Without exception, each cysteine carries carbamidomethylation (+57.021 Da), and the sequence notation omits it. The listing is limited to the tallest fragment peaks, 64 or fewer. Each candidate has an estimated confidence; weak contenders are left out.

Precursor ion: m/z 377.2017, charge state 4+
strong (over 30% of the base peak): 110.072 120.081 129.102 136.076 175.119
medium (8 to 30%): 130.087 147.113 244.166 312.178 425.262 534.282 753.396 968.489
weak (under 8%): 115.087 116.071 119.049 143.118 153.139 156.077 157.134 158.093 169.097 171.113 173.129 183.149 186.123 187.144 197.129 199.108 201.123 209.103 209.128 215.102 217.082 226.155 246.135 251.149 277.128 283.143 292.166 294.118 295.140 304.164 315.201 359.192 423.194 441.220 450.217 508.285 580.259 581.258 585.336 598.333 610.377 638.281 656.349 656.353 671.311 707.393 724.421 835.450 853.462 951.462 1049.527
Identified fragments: 175.119: y1 +R | 312.178: y2 +H | 425.262: y3 +I | 610.377: y5 +GK | 724.421: y6 +N | 853.462: y7 +E | 968.489: y8 +D | 534.282: y9(2+) +V | 598.333: y10(2+) +K | 158.093: y1-17 | 707.393: y6-17 | 835.450: y7-18 | 951.462: y8-17 | 283.143: a2 | 753.396: parent(2+) | 186.123: internal-GK | 215.102: internal-VD | 251.149: internal-IH | 292.166: internal-YK | 110.072: imm H | 120.081: imm F | 136.076: imm Y
Interpretation: FYKVDENGKIHR
Estimated confidence: 0.99
Modified residues: none
Formula: C68H104N20O19
Matched intensity: 57%
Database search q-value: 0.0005
Precursor neutral mass: 1504.778 Da
Order not fixed by the main ion series: F1-Y2, G8-K9

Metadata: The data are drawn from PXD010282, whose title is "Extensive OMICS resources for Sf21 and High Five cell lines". Species in the dataset: Spodoptera frugiperda and Trichoplusia ni. Experimental condition: strain: Sf21; material: cells; extract: tryptic peptides, high pH reversed-phase prefractionated; method: MaxQuant Andromeda peak list, HCD FTMS. The digest was prepared with trypsin. Processing: isotope clusters collapsed and converted to charge 1; other peaks left as measured.